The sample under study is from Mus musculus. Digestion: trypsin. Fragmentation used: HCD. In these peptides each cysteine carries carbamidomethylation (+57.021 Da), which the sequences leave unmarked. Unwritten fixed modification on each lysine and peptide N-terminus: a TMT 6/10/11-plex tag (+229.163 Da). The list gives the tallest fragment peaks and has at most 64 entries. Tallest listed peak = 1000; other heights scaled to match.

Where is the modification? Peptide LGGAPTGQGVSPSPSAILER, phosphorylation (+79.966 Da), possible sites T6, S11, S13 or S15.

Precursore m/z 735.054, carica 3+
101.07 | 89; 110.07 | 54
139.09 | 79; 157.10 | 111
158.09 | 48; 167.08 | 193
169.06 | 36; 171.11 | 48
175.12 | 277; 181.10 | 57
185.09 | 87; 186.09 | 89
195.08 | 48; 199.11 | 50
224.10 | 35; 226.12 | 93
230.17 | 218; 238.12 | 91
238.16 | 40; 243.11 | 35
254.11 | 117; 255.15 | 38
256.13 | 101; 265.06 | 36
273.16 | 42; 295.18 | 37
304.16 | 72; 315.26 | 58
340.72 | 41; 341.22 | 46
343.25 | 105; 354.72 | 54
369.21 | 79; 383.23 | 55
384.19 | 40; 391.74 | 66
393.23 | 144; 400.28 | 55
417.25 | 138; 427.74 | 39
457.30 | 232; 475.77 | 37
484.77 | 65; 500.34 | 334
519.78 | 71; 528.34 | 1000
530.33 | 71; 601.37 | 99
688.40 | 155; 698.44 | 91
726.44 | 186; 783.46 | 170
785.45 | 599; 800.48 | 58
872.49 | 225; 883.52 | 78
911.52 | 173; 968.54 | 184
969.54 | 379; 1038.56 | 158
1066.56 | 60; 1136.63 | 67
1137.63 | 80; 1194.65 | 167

The peptide is LGGAPTGQGVS[+79.9663]PSPSAILER, with the modification on S11. It is S11, and not S13, that fits y8 at 872.49 and y9 at 969.54. Localization to S11 is in line with y7 at 785.45, y8 at 872.49 and y9 at 969.54; localization to S15 is not. ion(s): b6 at 726.44, b8 at 911.52 and b9 at 968.54 | fits: S11 | does not fit: T6.

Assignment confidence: near certain, 99%
Assignments: b4 at 528.34; y7 at 785.45; y9 at 969.54; a4 at 500.34; y1 at 175.12; b3 at 457.30; y8 at 872.49; intact tag at 230.17; internal-PS-H2O at 167.08; b6 at 726.44; b9 at 968.54; b8 at 911.52; b7 at 783.46; y12-H3PO4 at 1194.65; y10-H3PO4 at 1038.56; y6 at 688.40; y7++ at 393.23; y3 at 417.25; internal-GV at 157.10; b1 at 343.25; internal-PTG at 256.13; y5 at 601.37; internal-GAP at 226.12; a6 at 698.44; internal-PTG-H2O at 238.12; internal-GQ at 186.09; Q immonium at 101.07; internal-PS at 185.09; y11-H3PO4 at 1137.63; internal-PSAI at 369.21; a8 at 883.52; y2 at 304.16; y4 at 530.33; y10-H3PO4++ at 519.78; b11-H3PO4 at 1136.63; a1 at 315.26; internal-PT-H2O at 181.10; b2 at 400.28; internal-PT at 199.11; y1-NH3 at 158.09; internal-PT-CO at 171.11; internal-PTGQ at 384.19; y8-H2O++ at 427.74; internal-S[+79.9663]P at 265.06; internal-GQG at 243.11